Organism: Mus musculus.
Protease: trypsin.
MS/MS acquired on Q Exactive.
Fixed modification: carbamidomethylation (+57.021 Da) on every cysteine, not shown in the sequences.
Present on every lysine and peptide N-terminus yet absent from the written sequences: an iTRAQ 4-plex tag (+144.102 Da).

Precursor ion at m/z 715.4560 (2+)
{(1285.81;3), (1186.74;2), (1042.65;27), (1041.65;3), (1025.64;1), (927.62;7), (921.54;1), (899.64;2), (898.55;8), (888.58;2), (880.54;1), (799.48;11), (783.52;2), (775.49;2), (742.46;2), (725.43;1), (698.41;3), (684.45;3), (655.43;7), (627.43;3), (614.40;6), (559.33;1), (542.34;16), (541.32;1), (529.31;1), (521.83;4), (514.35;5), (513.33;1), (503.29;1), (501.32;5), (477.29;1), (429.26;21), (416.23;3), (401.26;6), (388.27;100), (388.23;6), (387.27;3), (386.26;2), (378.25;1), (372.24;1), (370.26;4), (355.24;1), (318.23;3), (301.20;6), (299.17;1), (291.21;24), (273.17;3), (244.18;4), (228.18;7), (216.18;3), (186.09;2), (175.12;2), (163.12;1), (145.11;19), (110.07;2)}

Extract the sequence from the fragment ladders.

Precursor (2+) at m/z 715.4560: neutral mass 1428.897 Da.

We read the y series from the C-terminus, starting from water plus a proton (19.018):
y1 291.21: +272.19 = K(+144.10)
y2 388.27: +97.06 = P
y3 503.29: +115.02 = D
y4 775.49: +272.20 = K(+144.10)
y5 888.58: +113.09 = L/I
y? 1186.74: +298.16 = a stretch that the mass alone does not identify
How far from the last y ion to MH+? 243.16 = V with the terminal +144.10

Stepping through the b ions from the N-terminus, beginning from a proton (1.007):
b1 244.18: +243.17 = V with the terminal +144.10
b2 301.20: +57.02 = G
b3 429.26: +128.06 = Q
b4 542.34: +113.08 = L/I
b5 655.43: +113.09 = L/I
b6 927.62: +272.19 = K(+144.10)
b7 1042.65: +115.03 = D
Mass difference, last b ion to MH+ minus H2O: 369.24 = a gap consistent with K(+144.10) + P

Answer: the peptide is VGQLLKDPK, with calculated mass 1428.903 Da. Caveat: nothing in these steps tells L from I.

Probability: 99%
What each peak is: 145.11 intact tag | 186.09 int GQ | 216.18 a1 | 244.18 b1 | 291.21 y1 | 299.17 int GQL | 301.20 b2 | 370.26 y2-18 | 388.23 int KD | 388.27 y2 | 401.26 a3 | 429.26 b3 | 501.32 int LKD | 503.29 y3 | 514.35 a4 | 521.83 b7^2+ | 542.34 b4 | 614.40 int LLKD | 627.43 a5 | 655.43 b5 | 775.49 y4 | 888.58 y5 | 927.62 b6 | 1042.65 b7 | 1186.74 y8